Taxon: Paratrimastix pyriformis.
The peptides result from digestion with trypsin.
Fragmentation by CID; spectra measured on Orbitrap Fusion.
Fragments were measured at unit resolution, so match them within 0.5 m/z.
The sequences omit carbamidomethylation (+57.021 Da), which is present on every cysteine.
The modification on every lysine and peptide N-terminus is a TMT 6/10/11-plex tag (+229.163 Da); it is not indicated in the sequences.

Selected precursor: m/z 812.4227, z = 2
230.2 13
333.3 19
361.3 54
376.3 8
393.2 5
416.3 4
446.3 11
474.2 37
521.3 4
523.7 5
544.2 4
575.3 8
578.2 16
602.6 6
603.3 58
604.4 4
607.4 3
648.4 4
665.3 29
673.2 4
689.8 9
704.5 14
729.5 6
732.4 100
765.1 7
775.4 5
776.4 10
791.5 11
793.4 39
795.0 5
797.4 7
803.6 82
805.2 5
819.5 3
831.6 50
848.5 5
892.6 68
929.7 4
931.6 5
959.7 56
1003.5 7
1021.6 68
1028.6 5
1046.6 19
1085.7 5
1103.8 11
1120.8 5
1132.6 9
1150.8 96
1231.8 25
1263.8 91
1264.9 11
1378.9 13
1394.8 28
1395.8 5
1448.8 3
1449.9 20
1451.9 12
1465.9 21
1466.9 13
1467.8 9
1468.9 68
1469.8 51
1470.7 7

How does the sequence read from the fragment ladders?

Given a precursor m/z of 812.4227 and a charge of 2+, the neutral mass equals 1622.831 Da.

y series, C-terminal residue first, counted from water plus a proton (19.018):
y ion 393.2: +374.2 = residues not identified by this step
y ion 521.3: +128.1 = Q
y ion 578.2: +56.9 = G
y ion 665.3: +87.1 = S
y ion 793.4: +128.1 = Q
y ion 892.6: +99.2 = V
y ion 1021.6: +129.0 = E
y ion 1150.8: +129.2 = E
y ion 1263.8: +113.0 = L/I
Last y -> MH+ (whole peptide): 360.0 = M with the terminal +229.16

b ions in order from the N-terminus, measured from a proton (1.007):
b1 361.3: +360.3 = M with the terminal +229.16
b2 474.2: +112.9 = L/I
b3 603.3: +129.1 = E
b4 732.4: +129.1 = E
b5 831.6: +99.2 = V
b6 959.7: +128.1 = Q
b7 1046.6: +86.9 = S
b8 1103.8: +57.2 = G
b9 1231.8: +128.0 = Q
b10 1378.9: +147.1 = F
b11 1449.9: +71.0 = A
Mass difference, last b ion to MH+ minus H2O: 155.9 = R

We match the spectrum to MIEEVQSGQFAR, calculated mass 1622.829 Da. These steps cannot tell L from I.

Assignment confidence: firm
Ions assigned:
- a1 or y6^2+, 333.3
- b1, 361.3
- y3-NH3, 376.3
- y3, 393.2
- a2, 446.3
- b2, 474.2
- y4, 521.3
- a3, 575.3
- y5, 578.2
- b3, 603.3
- b3 isotope, 604.4
- y6-NH3, 648.4
- y6, 665.3
- a4, 704.5
- b4, 732.4
- y7-H2O, 775.4
- y7-NH3, 776.4
- y7, 793.4
- parent-H2O^2+, 803.6
- b5, 831.6
- y8, 892.6
- a6, 931.6
- b6, 959.7
- y9-H2O, 1003.5
- y9, 1021.6
- b7-H2O, 1028.6
- b7, 1046.6
- b8-H2O, 1085.7
- b8, 1103.8
- y10-H2O, 1132.6
- y10, 1150.8
- b9, 1231.8
- y11, 1263.8
- y11 isotope, 1264.9
- b10, 1378.9
- b11, 1449.9